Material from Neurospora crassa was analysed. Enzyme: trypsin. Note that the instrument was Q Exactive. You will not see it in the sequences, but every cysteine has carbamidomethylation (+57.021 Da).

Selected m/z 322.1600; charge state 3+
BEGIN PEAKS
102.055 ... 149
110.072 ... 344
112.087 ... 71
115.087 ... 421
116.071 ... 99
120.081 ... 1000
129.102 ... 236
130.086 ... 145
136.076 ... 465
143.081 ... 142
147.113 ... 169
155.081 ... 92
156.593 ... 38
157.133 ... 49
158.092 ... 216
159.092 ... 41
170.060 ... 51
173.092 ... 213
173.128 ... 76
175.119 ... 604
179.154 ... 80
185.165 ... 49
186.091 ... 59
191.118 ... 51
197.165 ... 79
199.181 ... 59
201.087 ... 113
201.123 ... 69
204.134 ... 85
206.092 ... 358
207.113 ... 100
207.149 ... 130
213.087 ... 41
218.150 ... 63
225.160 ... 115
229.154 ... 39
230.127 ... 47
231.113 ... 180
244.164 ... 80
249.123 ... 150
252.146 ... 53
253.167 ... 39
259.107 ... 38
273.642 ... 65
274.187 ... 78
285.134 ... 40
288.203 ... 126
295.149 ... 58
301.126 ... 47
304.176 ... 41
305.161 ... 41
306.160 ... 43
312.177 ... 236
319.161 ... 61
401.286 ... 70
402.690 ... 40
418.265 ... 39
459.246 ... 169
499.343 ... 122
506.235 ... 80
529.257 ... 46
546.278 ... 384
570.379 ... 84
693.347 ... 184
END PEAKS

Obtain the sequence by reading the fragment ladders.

The precursor has m/z 322.1600 and charge 3+, which gives a neutral mass of 963.458 Da.

y ladder, starting at 19.018 for water plus a proton, read from the C-terminus:
y1 175.119: +156.101 = R
y2 312.177: +137.058 = H
y3 459.246: +147.069 = F
y4 546.278: +87.032 = S
y5 693.347: +147.069 = F
From: last y ion; to: whole peptide (MH+); difference: 271.12 = possibly D + R (order not shown)

These steps get as far as {271.12}FSFHR, leaving the gaps open.

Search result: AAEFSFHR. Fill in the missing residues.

- AAE: calculated 271.117, observed 271.12
Its calculated mass is 963.456 Da, and the precursor gives 963.458.

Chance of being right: 99%
Assignments: 102.055 = imm E; 110.072 = imm H; 112.087 = imm R-NH3; 115.087 = a2+; 120.081 = imm F; 143.081 = b2+; 156.593 = y2++; 158.092 = y1-NH3+; 173.092 = internal-AE-CO; 175.119 = y1+; 201.087 = internal-AE; 230.127 = y3++; 273.642 = y4++; 285.134 = internal-FH; 295.149 = y2-NH3+; 312.177 = y2+; 402.690 = y6-H2O++; 459.246 = y3+; 529.257 = y4-NH3+; 546.278 = y4+; 693.347 = y5+